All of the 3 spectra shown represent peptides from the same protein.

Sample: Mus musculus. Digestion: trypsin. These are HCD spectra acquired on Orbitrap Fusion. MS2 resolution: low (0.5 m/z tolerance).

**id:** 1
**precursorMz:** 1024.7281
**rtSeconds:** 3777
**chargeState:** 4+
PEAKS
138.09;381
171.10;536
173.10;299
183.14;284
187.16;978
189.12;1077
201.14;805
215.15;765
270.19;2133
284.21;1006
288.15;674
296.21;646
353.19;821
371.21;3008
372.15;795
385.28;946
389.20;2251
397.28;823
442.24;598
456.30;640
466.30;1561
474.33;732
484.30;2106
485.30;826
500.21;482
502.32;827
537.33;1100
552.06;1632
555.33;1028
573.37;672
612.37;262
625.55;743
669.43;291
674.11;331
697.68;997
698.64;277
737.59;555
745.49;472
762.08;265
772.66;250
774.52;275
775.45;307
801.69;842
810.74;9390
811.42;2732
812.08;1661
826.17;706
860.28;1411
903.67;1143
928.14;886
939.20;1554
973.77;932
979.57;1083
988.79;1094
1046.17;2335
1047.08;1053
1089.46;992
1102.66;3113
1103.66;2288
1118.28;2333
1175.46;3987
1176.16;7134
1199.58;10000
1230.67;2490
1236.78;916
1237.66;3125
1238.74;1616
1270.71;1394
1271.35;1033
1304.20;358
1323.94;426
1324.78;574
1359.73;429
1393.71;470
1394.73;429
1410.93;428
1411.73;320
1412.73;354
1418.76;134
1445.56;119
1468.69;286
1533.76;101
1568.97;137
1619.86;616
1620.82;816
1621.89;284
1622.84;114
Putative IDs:
#1 STVTLAGDSEAEDCAGDWRADVGAVPEGSFPSTYKEHLK [0.99]
Fragment annotation: 171.10 (b2-H2O), 189.12 (b2), 270.19 (b3-H2O), 288.15 (b3), 371.21 (b4-H2O), 372.15 (b4-H2O isotope), 389.20 (b4), 397.28 (y3), 474.33 (a5), 484.30 (b5-H2O), 485.30 (b5-H2O isotope), 502.32 (b5), 552.06 (y9 2+), 555.33 (b6-H2O), 573.37 (b6), 612.37 (b7-H2O), 625.55 (y10 2+), 697.68 (y12 2+), 745.49 (b8), 762.08 (y13 2+), 810.74 (y14 2+), 812.08 (b17 2+), 860.28 (y15 2+), 979.57 (y27 3+), 1046.17 (y29 3+), 1102.66 (y9), 1103.66 (y9 isotope), 1118.28 (y31 3+), 1175.46 (y33 3+), 1236.78 (y35 3+), 1237.66 (y22 2+), 1323.94 (y24 2+), 1393.71 (y12), 1394.73 (y12 isotope), 1410.93 (y26 2+), 1619.86 (y14)

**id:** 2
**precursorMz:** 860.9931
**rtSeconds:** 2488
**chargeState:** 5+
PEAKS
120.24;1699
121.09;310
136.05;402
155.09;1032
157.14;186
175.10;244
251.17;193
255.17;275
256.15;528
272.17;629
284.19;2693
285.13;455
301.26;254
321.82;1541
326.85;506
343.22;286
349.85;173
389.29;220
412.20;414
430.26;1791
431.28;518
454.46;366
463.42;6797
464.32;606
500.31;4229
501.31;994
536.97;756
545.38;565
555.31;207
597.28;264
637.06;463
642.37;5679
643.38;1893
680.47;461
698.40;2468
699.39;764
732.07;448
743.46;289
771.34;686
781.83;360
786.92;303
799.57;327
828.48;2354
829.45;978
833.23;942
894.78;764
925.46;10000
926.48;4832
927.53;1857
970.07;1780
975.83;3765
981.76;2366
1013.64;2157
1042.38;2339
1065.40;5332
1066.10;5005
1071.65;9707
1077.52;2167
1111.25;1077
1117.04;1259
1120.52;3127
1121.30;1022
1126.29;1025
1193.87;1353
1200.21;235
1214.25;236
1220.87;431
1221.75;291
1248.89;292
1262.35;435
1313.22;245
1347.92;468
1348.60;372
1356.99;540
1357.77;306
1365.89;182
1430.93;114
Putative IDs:
#1 RDLDPTPADQYSGPSEHRTFDHSASSSLSSFPGEPDSAPR [0.99]
Fragment annotation: 120.24 (immonium F), 136.05 (immonium Y), 157.14 (y1-H2O), 175.10 (y1), 321.82 (y6 2+), 343.22 (y3), 412.20 (y4-H2O), 430.26 (y4), 431.28 (y4 isotope), 463.42 (y9 2+), 500.31 (b4), 501.31 (b4 isotope), 536.97 (y10 2+), 545.38 (y5), 555.31 (b10 2+), 597.28 (b5), 637.06 (b11 2+), 642.37 (y6), 643.38 (y6 isotope), 698.40 (b6), 699.39 (b6 isotope), 771.34 (y7), 828.48 (y8), 829.45 (y8 isotope), 925.46 (y9), 926.48 (y9 isotope), 981.76 (y28 3+ or b27 3+), 1077.52 (b30 3+), 1126.29 (b31 3+), 1193.87 (b21 2+)

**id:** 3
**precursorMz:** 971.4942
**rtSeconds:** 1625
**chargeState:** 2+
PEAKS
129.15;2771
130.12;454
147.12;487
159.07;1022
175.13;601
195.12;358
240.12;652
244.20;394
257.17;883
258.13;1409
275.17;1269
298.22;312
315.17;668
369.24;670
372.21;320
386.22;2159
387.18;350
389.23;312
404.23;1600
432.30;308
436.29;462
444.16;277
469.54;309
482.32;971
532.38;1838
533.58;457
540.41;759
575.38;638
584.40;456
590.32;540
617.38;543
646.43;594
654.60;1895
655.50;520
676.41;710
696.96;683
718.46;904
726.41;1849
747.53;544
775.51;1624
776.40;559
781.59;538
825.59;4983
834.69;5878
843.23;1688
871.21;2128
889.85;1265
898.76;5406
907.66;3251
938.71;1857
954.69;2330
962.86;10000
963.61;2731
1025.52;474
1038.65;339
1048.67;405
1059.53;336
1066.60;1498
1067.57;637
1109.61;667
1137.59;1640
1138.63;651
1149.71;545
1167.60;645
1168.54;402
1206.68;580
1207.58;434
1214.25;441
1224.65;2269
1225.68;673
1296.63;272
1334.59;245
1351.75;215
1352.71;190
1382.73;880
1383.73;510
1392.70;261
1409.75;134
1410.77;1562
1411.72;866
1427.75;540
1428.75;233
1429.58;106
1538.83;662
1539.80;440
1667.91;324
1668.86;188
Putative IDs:
#1 RLGTFAEYQASWKEQK [0.99]
Fragment annotation: 129.15 (a1 or y1-H2O), 147.12 (y1), 159.07 (immonium W), 257.17 (y2-H2O), 258.13 (y2-NH3), 275.17 (y2), 386.22 (y3-H2O), 404.23 (y3), 532.38 (y4), 575.38 (b5), 584.40 (y9 2+), 646.43 (b6), 718.46 (y5), 747.53 (a7), 775.51 (b7), 776.40 (b7 isotope), 825.59 (b14-H2O 2+), 834.69 (b14 2+), 898.76 (b15 2+), 938.71 (b8), 962.86 (precursor-H2O 2+), 1038.65 (a9), 1048.67 (b9-H2O), 1066.60 (b9), 1067.57 (b9 isotope), 1109.61 (a10), 1137.59 (b10), 1138.63 (b10 isotope), 1149.71 (y9-H2O), 1167.60 (y9), 1168.54 (y9 isotope), 1206.68 (b11-H2O), 1224.65 (b11), 1225.68 (b11 isotope), 1296.63 (y10), 1382.73 (a12), 1392.70 (b12-H2O), 1410.77 (b12), 1411.72 (b12 isotope), 1538.83 (b13), 1539.80 (b13 isotope), 1667.91 (b14), 1668.86 (b14 isotope)

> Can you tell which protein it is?
Protein Shroom2 (Shroom2, A2ALU4).

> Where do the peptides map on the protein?
STVTLAGDSEAEDCAGDWRADVGAVPEGSFPSTYKEHLK (668-706), RDLDPTPADQYSGPSEHRTFDHSASSSLSSFPGEPDSAPR (721-760), RLGTFAEYQASWKEQK (907-922).

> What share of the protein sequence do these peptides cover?
95 of 1481 residues (6%).